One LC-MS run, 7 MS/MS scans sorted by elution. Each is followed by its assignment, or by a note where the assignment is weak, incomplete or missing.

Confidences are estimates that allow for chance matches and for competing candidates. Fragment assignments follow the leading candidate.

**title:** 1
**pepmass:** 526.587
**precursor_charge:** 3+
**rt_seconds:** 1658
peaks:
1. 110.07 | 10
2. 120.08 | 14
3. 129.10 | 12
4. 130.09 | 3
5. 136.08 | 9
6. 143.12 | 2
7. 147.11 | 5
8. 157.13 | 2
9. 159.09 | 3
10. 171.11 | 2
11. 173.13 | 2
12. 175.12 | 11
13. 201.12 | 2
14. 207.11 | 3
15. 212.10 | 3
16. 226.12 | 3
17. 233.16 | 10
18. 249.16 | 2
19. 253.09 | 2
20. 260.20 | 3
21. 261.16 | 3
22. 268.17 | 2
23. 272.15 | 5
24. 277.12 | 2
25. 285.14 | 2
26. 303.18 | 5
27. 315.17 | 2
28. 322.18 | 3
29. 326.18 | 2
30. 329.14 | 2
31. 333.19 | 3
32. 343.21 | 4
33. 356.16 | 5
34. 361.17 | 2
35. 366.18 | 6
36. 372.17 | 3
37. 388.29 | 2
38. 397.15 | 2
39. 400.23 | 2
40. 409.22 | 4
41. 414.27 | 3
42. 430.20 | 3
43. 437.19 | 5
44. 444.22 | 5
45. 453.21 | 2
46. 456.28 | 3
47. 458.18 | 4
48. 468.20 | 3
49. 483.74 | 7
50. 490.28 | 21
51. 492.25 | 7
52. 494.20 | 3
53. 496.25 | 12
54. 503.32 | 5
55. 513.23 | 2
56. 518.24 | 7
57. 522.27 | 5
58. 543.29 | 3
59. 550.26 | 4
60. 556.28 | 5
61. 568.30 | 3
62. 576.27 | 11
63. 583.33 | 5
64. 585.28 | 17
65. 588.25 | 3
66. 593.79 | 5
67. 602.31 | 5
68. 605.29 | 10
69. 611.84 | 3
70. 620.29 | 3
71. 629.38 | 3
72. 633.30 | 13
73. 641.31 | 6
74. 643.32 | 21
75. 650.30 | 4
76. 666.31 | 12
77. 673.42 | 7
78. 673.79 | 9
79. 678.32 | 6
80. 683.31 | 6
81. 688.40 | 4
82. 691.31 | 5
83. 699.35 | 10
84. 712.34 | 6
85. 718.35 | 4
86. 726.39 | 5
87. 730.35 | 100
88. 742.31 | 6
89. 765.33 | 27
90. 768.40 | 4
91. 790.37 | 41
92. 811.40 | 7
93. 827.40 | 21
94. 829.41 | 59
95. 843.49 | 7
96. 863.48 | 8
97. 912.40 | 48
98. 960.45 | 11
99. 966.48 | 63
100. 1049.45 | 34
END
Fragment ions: y1 +R = 175.12, y3 +YA = 409.22, y4 +S = 496.25, y5 +F = 643.32, y6 +S = 730.35, y7 +V = 829.41, y8 +H = 966.48, y8++ = 483.74, y10++ +PW[Oxidation] = 633.30, y6-H2O = 712.34, y7-H2O = 811.40, b10-H2O++ = 576.27, a2 = 171.11, int. PN = 212.10, int. PW[Oxidation]H = 437.19, Imm-H = 110.07, Imm-F = 120.08, Imm-Y = 136.08, Imm-W = 159.09
Best match: TPNPW[Oxidation]HVSFSYAR
Posterior probability: 0.70

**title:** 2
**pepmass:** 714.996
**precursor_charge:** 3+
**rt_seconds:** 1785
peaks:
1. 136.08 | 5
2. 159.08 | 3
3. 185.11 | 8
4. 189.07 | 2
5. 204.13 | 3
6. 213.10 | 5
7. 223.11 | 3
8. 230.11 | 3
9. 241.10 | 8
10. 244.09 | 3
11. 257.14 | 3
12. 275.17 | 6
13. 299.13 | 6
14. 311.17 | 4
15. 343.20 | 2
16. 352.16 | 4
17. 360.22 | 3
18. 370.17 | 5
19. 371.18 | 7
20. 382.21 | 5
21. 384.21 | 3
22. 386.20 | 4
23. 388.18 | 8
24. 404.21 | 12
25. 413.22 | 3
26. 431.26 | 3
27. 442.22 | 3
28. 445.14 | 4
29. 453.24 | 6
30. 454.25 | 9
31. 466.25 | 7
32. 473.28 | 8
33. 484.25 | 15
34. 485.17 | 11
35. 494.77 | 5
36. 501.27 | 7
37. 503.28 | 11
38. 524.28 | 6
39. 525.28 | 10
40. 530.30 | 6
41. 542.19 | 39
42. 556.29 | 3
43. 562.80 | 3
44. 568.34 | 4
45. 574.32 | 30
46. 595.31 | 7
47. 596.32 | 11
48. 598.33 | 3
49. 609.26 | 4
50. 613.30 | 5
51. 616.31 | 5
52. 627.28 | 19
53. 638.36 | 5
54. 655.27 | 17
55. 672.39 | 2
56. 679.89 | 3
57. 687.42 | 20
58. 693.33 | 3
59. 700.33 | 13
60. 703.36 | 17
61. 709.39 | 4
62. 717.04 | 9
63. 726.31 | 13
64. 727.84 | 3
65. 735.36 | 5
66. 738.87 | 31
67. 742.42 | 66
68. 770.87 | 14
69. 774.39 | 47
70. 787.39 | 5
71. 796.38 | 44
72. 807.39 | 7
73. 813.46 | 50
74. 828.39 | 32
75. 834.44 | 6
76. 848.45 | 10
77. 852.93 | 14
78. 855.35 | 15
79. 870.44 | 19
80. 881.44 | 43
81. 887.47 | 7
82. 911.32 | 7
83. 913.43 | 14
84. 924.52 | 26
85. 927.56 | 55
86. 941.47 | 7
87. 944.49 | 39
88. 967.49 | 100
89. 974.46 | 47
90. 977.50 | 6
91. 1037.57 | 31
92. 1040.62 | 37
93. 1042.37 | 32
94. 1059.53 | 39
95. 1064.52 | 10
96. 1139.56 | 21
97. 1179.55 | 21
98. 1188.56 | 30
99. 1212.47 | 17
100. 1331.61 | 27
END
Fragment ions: y4 = 473.28, y5 +T = 574.32, y6 +I = 687.42, y7 +M[Oxidation] = 834.44, y8++ +P = 466.25, y14++ = 770.87, y15++ +D = 828.39, y17++ +GL = 913.43, b2 +MG = 189.07, b10 = 1042.37, b12 +IG = 1212.47, y14-CH4SO++ = 738.87, y15-CH4SO++ = 796.38, y17-CH4SO++ = 881.44
Best match: MGEGLDSNTDIGPM[Oxidation]ITVQAR, carrying a sodium ion in place of a proton (+21.982 Da) at an undetermined site
Posterior probability: 0.40

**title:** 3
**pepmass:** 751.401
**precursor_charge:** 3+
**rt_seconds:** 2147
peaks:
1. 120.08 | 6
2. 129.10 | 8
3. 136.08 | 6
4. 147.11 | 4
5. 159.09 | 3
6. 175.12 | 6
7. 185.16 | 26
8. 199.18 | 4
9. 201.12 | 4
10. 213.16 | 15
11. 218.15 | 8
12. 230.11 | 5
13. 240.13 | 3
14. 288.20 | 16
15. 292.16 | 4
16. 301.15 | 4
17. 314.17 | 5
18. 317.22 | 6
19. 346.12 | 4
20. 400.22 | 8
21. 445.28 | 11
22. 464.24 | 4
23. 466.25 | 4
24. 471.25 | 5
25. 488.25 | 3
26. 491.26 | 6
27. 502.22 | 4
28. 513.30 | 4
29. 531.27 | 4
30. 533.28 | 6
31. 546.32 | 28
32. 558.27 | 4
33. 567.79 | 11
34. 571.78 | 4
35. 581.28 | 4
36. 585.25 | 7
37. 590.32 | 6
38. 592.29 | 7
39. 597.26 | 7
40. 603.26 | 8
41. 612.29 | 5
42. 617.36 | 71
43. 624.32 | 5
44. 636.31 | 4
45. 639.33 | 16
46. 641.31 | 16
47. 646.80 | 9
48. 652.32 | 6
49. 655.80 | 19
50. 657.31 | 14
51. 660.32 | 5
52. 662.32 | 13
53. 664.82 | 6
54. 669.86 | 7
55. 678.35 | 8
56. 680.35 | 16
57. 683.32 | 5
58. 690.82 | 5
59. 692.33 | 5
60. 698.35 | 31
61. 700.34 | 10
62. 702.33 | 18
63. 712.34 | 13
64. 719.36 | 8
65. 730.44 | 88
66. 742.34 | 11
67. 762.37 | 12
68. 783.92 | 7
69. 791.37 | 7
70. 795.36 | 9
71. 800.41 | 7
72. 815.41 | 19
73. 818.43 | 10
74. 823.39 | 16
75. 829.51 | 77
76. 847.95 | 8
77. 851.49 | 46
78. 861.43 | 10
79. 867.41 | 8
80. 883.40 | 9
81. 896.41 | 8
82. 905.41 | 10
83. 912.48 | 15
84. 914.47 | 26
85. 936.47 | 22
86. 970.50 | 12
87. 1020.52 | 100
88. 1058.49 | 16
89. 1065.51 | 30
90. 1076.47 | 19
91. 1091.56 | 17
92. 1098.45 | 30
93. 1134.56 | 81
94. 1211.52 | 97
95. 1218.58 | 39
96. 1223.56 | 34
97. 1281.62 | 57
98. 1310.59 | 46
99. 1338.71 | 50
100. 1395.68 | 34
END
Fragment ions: y1 +K = 147.11, y2 +A = 218.15, y3 +V = 317.22, y5 +GA = 445.28, y6 +T = 546.32, y7 +A = 617.36, y8 +I = 730.44, y9 +V = 829.51, y14 = 1338.71, y14++ = 669.86, y16++ +EV = 783.92, y17++ +K = 847.95, y18++ +E = 912.48, y20++ +TD = 1020.52, b2 +VL = 213.16, b5 +TDE = 558.27, b7 +KE = 815.41, b8 +V = 914.47, b11 +TAD[Cation:Na] = 1223.56, b11++ = 612.29, b12 +S = 1310.59, b12++ = 655.80, b13++ +I = 712.34, b15++ +VI = 818.43, y1-H2O = 129.10, y2-NH3 = 201.12, b12-H2O++ = 646.80, a2 = 185.16, int. ATG = 230.11, int. ATGA = 301.15, int. TDE = 346.12
Best match: VLTDEKEVTADSIVIATGAVAK with a sodium ion in place of a proton (+21.982 Da) (unlocalised)
Posterior probability: 0.90

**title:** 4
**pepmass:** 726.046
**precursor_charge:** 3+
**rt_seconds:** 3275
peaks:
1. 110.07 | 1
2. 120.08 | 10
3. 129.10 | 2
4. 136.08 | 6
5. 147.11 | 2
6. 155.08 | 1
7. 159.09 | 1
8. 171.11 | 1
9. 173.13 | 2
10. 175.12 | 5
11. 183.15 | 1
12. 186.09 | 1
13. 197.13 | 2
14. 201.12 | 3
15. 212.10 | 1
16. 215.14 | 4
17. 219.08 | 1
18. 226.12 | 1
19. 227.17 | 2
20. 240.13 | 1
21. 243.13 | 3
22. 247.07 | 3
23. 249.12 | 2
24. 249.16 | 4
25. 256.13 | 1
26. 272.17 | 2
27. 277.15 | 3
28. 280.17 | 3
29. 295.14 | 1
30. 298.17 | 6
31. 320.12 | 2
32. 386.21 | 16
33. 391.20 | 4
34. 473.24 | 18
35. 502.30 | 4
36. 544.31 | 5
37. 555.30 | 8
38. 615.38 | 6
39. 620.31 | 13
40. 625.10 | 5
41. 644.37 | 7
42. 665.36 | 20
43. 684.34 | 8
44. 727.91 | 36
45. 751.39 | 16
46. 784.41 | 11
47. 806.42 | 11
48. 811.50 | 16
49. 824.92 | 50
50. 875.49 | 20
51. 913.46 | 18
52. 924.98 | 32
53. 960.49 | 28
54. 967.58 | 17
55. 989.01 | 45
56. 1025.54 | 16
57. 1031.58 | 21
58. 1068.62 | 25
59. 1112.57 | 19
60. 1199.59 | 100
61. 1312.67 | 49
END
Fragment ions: y1 +R = 175.12, y9++ = 544.31, y11++ +LE = 665.36, y13++ +GD = 751.39, y14++ +F = 824.92, y16++ +SI = 924.98, y17++ +A = 960.49, y18++ +G = 989.01, b3 +TPG = 256.13, a2 = 171.11, int. PGA = 226.12, int. FGD = 320.12, Imm-F = 120.08
Best match: TPGASIFGDLEGMRNELVIR isolated at M+1
Posterior probability: 0.90
Molecular formula: C94H155N27O30S

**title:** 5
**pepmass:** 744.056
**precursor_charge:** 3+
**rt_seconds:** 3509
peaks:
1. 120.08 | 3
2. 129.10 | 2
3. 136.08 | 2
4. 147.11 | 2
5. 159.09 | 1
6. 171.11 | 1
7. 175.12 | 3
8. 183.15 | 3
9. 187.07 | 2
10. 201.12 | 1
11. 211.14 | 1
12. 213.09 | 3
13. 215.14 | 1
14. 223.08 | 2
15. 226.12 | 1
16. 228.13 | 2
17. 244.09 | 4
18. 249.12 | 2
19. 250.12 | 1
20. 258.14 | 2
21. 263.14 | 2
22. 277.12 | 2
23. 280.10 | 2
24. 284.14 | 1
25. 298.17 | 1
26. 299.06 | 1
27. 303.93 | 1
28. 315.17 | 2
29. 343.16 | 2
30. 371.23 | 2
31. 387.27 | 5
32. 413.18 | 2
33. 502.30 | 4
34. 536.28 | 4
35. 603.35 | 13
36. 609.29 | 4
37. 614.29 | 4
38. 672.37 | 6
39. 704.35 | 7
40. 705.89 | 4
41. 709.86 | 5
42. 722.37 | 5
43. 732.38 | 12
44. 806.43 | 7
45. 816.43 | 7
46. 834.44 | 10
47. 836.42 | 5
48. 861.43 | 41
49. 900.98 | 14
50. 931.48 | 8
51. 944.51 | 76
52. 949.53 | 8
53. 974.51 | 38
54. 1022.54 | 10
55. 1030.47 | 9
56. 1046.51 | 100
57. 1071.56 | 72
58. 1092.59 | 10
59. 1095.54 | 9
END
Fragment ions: y1 +R = 175.12, y3 +IV = 387.27, y4 +D = 502.30, y5 +T = 603.35, y6 +E = 732.38, y7 +E = 861.43, y8 +L = 974.51, y9 +P = 1071.56, y9++ = 536.28, y12++ +PD[Cation:Na]I = 709.86, y16++ = 900.98, y17++ +S = 944.51, y19++ +GV = 1022.54, b2 +DA = 187.07, b3 +G = 244.09, b4 +V = 343.16, b11 = 1046.51, a4 = 315.17, int. GL = 171.11, int. IP-CO = 183.15, int. IP = 211.14, int. AGV = 228.13, int. SGL = 258.14
Best match: DAGVSGLLVPDIPLEETDIVR + a sodium ion in place of a proton (+21.982 Da) (site open)
Posterior probability: 0.90

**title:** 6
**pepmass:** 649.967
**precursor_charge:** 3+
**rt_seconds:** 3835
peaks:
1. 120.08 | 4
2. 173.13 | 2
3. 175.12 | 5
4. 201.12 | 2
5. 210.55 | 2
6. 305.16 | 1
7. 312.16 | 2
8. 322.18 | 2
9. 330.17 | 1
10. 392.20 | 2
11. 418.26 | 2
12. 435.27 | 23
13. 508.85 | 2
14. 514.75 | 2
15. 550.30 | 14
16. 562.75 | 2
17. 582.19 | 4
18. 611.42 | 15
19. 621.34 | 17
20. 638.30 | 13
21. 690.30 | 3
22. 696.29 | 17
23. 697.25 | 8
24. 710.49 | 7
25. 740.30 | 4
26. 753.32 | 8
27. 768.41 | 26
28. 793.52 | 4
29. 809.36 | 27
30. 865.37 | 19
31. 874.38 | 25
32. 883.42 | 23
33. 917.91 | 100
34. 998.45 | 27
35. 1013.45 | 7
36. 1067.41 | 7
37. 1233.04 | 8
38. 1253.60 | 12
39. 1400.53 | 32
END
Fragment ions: y1 +R = 175.12, y2 +F = 322.18, y3 +L = 435.27, y4 +D = 550.30, y5 +A = 621.34, y6 +F = 768.41, y7 +D = 883.42, y8 +D = 998.45, y11 +AAI = 1253.60, y13++ +D[Cation:Na]D = 753.32, y15++ +EL = 874.38, y16++ +S = 917.91, b2 +IS = 201.12, b3 +E = 330.17, y2-NH3 = 305.16, y15-H2O++ = 865.37, b3-H2O = 312.16, a2 = 173.13, Imm-F = 120.08
Best match: ISELDDAAIDDFADLFR and a sodium ion in place of a proton (+21.982 Da), position not fixed by the fragments
Posterior probability: 0.90

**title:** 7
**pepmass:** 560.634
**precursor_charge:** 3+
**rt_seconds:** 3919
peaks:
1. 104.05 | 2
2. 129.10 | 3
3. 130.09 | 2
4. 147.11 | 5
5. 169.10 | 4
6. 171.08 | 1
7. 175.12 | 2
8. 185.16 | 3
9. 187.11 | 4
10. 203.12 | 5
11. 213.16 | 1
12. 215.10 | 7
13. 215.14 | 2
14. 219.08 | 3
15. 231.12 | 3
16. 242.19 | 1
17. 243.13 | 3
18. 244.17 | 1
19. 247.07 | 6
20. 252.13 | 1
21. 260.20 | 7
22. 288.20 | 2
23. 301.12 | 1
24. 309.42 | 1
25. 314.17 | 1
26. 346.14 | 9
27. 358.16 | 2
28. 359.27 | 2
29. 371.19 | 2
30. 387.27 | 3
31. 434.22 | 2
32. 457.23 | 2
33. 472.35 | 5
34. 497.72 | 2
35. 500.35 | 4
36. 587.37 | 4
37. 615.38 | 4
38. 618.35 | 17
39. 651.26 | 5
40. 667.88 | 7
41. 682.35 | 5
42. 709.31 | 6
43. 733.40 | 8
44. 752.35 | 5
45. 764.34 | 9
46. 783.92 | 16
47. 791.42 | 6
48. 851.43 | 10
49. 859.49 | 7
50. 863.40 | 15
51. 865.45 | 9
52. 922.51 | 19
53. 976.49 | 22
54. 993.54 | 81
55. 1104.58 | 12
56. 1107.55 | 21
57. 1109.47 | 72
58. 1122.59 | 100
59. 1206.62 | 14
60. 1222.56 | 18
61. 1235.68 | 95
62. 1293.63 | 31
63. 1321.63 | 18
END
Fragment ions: y1 +K = 147.11, y2 +L = 260.20, y3 +V = 359.27, y4 +L = 472.35, y5 +D = 587.37, y8 +ALE[Cation:Na] = 922.51, y10 +EA = 1122.59, y11 +I = 1235.68, y11++ = 618.35, y12++ +V = 667.88, y13++ +M = 733.40, b2 +VD = 215.10, b3 +M = 346.14, b12 = 1321.63, y1-H2O = 129.10, y1-NH3 = 130.09, y2-H2O = 242.19, y10-H2O = 1104.58, a2 = 187.11, a12 = 1293.63, int. VI-CO = 185.16, int. MV-CO = 203.12, int. VI = 213.16, int. IE-CO = 215.14, int. DM-CO = 219.08, int. MV = 231.12, int. IE = 243.13, int. DM = 247.07, int. IEA = 314.17, Imm-M = 104.05
Best match: VDMVIEAALEDLVLK with a sodium ion in place of a proton (+21.982 Da) (unlocalised)
Posterior probability: 0.90

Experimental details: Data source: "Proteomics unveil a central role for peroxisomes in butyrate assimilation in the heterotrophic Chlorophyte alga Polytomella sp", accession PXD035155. Sampled organism(s): Polytomella sp. SAG 198.80. The study asks which metabolic pathways let the non-photosynthetic green alga Polytomella sp. assimilate butyrate, a volatile fatty acid found in dark fermentation effluents. Cells were grown on acetate or butyrate at 1 gC/L, sampled in exponential phase and compared by label-free quantitative proteomics, with three biological replicates per carbon source. Conditions of this sample: strain: SAG 198.80; material: cells; medium: HBP medium with butyrate (1 gC/L); time: exponential growth phase. Proteins were digested with trypsin. The spectra were recorded on Q Exactive HF.